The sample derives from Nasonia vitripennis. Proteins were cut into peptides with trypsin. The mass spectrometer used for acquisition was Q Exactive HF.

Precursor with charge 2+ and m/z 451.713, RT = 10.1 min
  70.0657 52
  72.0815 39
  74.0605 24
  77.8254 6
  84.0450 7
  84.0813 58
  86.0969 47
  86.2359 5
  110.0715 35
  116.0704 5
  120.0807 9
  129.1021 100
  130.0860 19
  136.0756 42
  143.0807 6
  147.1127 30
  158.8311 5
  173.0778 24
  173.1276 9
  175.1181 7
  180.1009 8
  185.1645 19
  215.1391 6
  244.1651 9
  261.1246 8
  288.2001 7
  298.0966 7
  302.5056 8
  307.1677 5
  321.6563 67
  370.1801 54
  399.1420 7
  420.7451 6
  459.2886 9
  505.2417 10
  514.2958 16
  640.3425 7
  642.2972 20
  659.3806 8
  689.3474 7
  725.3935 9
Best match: YPHC[+57.0215]TPK
Confidence: 99%
Modified residues: carbamidomethylation on C4; Calculated mass: 901.4116 Da; Protein: Asparagine synthetase [glutamine-hydrolyzing] (100113652, A0A7M7J4Y6); Location: 502-508; Observed mass: 901.411 Da; Residues whose order the peaks leave open: C4-T5
Fragment annotation:
ion	m/z
y(1)-H2O	129.1021
y(5) 2+	321.6563
imm. K-NH3	84.0813
y(6) 2+	370.1801
imm. P	70.0657
imm. Y	136.0756
imm. H	110.0715
y(1)	147.1127
imm. T	74.0605
y(5)	642.2972
y(1)-NH3	130.0860
y(4)	505.2417
y(2)	244.1651
b(2)	261.1246
int HC[+57.0215]T	399.1420
int HC[+57.0215]	298.0966